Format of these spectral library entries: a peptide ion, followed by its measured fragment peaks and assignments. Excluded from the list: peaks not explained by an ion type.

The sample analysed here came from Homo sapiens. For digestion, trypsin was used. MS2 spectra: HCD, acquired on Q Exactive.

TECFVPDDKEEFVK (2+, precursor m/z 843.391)
120.081/39 <Imm-F>; 129.102/28 <y1-H2O>; 130.086/24 <y1-NH3>; 147.113/53 <y1>; 203.102/101 <a2>; 213.087/20 <b2-H2O>;
223.090/32 <internal CF-CO>; 231.097/213 <b2>; 246.181/21 <y2>; 251.085/56 <internal CF>; 316.095/17 <b3-H2O>; 328.113/15 <internal PDD>;
334.106/316 <b3>; 350.153/25 <internal CFV>; 362.117/15 <internal ECF-H2O>; 380.126/23 <internal ECF>; 393.249/19 <y3>; 453.179/162 <a4>;
456.208/43 <internal PDDK>; 463.164/49 <b4-H2O>; 481.174/232 <b4>; 522.292/40 <y4>; 552.248/56 <a5>; 553.771/116 <y9^2+>;
562.232/47 <b5-H2O>; 580.242/43 <b5>; 585.250/28 <internal PDDKE>; 603.307/21 <y10^2+>; 633.324/19 <y5-H2O>; 651.333/32 <y5>;
714.292/70 <internal PDDKEE>; 728.343/23 <y12^2+>; 779.428/62 <y6>; 894.455/79 <y7>; 1009.481/36 <y8>; 1088.521/38 <y9-H2O>;
1106.533/999 <y9>; 1205.601/104 <y10>; 1293.527/20 <b11>; 1352.669/32 <y11>; 1455.680/65 <y12>
Confidence: high

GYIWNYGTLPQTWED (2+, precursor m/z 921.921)
134.045/127 <y1>; 136.075/145 <Imm-Y>; 159.091/876 <Imm-W>; 193.097/197 <a2>; 198.123/69 <internal PQ-CO>; 221.092/290 <b2>;
226.118/540 <internal PQ>; 245.077/554 <y2-H2O>; 260.139/182 <internal TW-CO>; 263.087/146 <y2>; 278.113/65 <internal NY>; 288.134/382 <internal TW>;
300.170/94 <internal IW>; 301.129/123 <internal WN>; 309.155/244 <internal PQT-H2O>; 316.129/171 <internal WE>; 327.166/536 <internal PQT>; 334.175/264 <b3>;
335.135/90 <internal NYG>; 414.213/62 <internal IWN>; 417.176/126 <internal TWE>; 449.166/91 <y3>; 464.192/69 <internal WNY>; 513.244/168 <internal PQTW>;
520.255/119 <b4>; 550.213/122 <y4>; 617.271/113 <b5-NH3>; 634.298/56 <b5>; 642.286/241 <internal PQTWE>; 757.312/230 <y6-H2O>;
758.305/138 <y6-NH3>; 775.323/999 <y6>; 780.334/138 <b6-NH3>; 797.360/117 <b6>; 888.409/131 <y7>; 937.417/60 <b8-H2O>;
938.407/106 <b8-NH3>; 1050.501/96 <b9-H2O>; 1051.491/162 <b9-NH3>; 1068.513/66 <b9>
Confidence: high

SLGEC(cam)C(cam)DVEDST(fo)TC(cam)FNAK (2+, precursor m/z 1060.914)
129.102/97 <y1-H2O>; 130.086/48 <y1-NH3>; 133.043/143 <Imm-C(cam)>; 147.113/83 <y1>; 173.128/294 <a2>; 187.071/107 <internal GE>;
201.123/195 <b2>; 218.150/100 <y2>; 240.134/41 <b3-H2O>; 258.145/152 <b3>; 276.064/42 <internal C(cam)D>; 315.166/52 <y3-NH3>;
321.068/99 <internal C(cam)C(cam)>; 332.192/207 <y3>; 347.101/190 <internal GEC(cam)>; 359.192/52 <a4>; 369.176/57 <b4-H2O>; 375.133/44 <internal C(cam)DV>;
387.187/106 <b4>; 436.095/293 <internal C(cam)C(cam)D>; 479.260/208 <y4>; 529.206/37 <b5-H2O>; 535.161/83 <internal C(cam)C(cam)DV>; 547.217/67 <b5>;
639.290/200 <y5>; 740.337/132 <y6>; 804.263/44 <b7-H2O>; 822.274/129 <b7>; 851.370/117 <y7-H2O>; 859.315/36 <y14-NH3^2+>;
867.821/82 <y14^2+>; 869.380/61 <y7>; 893.349/36 <a8>; 903.331/36 <b8-H2O>; 921.342/36 <b8>; 956.412/411 <y8>;
1053.429/37 <y9-H2O>; 1071.438/579 <y9>; 1182.471/116 <y10-H2O>; 1200.481/999 <y10>; 1299.552/334 <y11>; 1414.576/403 <y12>;
1557.584/53 <y13-NH3>; 1574.607/318 <y13>; 1734.638/167 <y14>; 1920.712/51 <y16>
Confidence: fairly high